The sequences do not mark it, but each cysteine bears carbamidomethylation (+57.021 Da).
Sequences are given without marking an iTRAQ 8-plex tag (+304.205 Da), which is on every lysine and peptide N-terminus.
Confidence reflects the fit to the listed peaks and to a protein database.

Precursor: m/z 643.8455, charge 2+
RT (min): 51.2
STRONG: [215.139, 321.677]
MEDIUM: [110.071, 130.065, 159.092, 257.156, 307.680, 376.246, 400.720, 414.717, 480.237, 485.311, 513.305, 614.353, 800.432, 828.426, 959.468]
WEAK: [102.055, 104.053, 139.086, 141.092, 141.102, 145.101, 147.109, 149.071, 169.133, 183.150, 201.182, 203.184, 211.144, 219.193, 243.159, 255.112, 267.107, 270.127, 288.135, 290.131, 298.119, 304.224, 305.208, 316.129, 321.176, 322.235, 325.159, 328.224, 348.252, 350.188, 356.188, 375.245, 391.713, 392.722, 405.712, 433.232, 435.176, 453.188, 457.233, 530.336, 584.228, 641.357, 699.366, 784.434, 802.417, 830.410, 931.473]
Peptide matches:
* AHEWMLPV (probable, 90%)
Modified residues: only the fixed ones | Calculated monoisotopic mass: 1285.6796 Da | Explained intensity: 62% | Backbone bonds with an ion: 5 of 7 | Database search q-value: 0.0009 | Protein: Branched-chain-amino-acid aminotransferase (BCAT2, A0A452DW49) | Protein positions: 386-393 | Precursor neutral mass: 1285.676 Da
Interpreted peaks: y2+ 215.139 | y3+ 328.224 | b1+ 376.246 | b2+ 513.305 | b4+ 828.426 | b4++ 414.717 | b5+ 959.468 | b5++ 480.237 | b4-H2O++ 405.712 | a1+ 348.252 | a2+ 485.311 | a3+ 614.353 | a4+ 800.432 | a5+ 931.473 | int LP-CO 183.150 | int LP 211.144 | int HE 267.107 | int EW-CO 288.135 | int EW-H2O 298.119 | int EW 316.129 | int HEW-H2O 435.176 | int HEW 453.188 | int HEWM 584.228 | Imm-E 102.055 | Imm-M 104.053 | Imm-H 110.071 | Imm-W 159.092 | tag ion 305.208

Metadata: The sample under study is from Capra hircus. Experimental condition: strain: Anhui white goat; material: ovary; itraq mix: prepubertal and pubertal ovaries. The peptides come from proteins digested with trypsin. Analysis was carried out on Q Exactive HF.